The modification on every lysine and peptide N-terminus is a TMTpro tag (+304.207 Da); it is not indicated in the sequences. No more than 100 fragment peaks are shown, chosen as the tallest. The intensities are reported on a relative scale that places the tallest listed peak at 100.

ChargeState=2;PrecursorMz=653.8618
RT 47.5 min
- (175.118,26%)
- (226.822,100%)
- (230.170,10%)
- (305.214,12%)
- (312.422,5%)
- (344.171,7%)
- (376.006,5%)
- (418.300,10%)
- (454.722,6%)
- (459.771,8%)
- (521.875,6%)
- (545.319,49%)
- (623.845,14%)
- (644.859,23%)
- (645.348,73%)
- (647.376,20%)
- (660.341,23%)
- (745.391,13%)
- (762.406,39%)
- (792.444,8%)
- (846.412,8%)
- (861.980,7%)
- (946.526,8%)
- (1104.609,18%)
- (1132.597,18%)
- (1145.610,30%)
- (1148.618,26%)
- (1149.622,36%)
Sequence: RADDALWR
Probability: 98%
Elemental formula: C51[13C]7H92N16[15N]2O16 | Monoisotopic mass: 1305.7114 Da | Precursor mass error: -1.8 ppm | Matched intensity: 53% | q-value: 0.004 | Observed mass: 1305.709 Da
Peak assignments: 175.118 y1, 545.319 y4, 660.341 y5, 846.412 y7, 647.376 b3, 762.406 b4, 946.526 b6, 1132.597 b7, 344.171 y2-NH3, 1104.609 a7, 644.859 precursor-H2O++, 645.348 precursor-NH3++, 305.214 cleaved tag

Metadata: The protein sample was treated with trypsin for digestion. Acquisition was done on Orbitrap Fusion Lumos.